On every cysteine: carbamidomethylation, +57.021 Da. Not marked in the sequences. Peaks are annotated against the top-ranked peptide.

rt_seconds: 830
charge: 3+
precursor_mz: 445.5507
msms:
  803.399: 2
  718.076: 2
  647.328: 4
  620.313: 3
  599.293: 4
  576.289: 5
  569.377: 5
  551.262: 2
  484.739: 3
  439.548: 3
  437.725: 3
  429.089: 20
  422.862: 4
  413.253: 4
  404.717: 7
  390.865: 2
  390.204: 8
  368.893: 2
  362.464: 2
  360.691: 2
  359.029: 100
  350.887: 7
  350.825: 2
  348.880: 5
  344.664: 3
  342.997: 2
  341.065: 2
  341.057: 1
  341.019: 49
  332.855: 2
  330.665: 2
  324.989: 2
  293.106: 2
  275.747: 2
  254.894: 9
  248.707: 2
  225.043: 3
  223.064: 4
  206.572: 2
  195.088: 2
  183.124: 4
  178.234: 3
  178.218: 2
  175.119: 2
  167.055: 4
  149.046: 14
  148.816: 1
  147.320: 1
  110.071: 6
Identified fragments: y1+ +R at 175.12, y4+ +HTY at 576.29, y5+ +A at 647.33, y8++ +PSH at 484.74, y11++ +GTA at 599.29, b2+ +HG at 195.09, b6+ at 551.26, b7++ +H at 344.66, p-H2O+++ at 439.55, H immonium at 110.07
Match: HGTAPSHAHTYR (high)
Modified residues: none | Elemental formula: C57H83N21O17 | Precursor mass error: +2.0 ppm | Share of listed intensity explained: 11% | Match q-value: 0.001 | Residues whose order the peaks leave open: T3-A4, P5-S6, H9-Y11

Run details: The protease used was trypsin. The instrument was Orbitrap Fusion Lumos, and the fragmentation method was HCD.